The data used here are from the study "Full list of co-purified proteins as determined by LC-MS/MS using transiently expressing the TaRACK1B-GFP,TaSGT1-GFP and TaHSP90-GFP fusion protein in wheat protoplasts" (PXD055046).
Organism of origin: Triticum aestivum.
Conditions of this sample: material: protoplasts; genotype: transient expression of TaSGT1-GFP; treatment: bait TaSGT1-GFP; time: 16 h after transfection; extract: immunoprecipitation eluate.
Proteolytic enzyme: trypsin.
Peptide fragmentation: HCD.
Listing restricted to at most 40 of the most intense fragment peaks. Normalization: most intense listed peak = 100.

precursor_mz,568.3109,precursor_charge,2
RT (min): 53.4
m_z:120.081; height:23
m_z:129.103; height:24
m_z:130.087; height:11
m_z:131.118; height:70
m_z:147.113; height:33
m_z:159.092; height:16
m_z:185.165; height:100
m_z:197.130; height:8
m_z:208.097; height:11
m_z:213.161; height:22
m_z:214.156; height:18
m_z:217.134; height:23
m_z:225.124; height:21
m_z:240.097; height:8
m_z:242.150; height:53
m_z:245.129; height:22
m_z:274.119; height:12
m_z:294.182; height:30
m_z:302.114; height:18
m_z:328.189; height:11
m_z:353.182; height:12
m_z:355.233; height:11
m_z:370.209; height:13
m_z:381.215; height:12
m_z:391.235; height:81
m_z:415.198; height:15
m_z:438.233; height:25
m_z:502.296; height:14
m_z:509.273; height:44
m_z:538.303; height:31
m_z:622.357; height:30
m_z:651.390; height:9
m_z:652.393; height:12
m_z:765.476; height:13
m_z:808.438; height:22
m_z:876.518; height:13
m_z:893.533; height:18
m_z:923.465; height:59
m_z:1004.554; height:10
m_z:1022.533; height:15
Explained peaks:
y1	147.11
y2	294.18
y3	381.22
y4	438.23
y5	509.27
y6	622.36
y7	808.44
y8	923.47
y9	1022.53
b2	213.16
b3	328.19
y1-H2O	129.10
y1-NH3	130.09
a2	185.17
internal DW-CO	274.12
internal DW	302.11
internal DWL	415.20
imm. F	120.08
imm. W	159.09
ID: IVDWLAGSFK - secure, 99%
PTMs: none
Chemical formula: C55H82N12O14
Intensity explained: 53%
Cleavages seen: 9 of 9
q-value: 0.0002
Measured neutral mass: 1134.607 Da
Order not shown by the fragments: none
Likely co-fragmented peptide: LQQIIFPFK, charge 2, m/z 567.34; its peaks: b2 242.15, b3 370.21, y3 391.24, y4 538.30, y5 651.39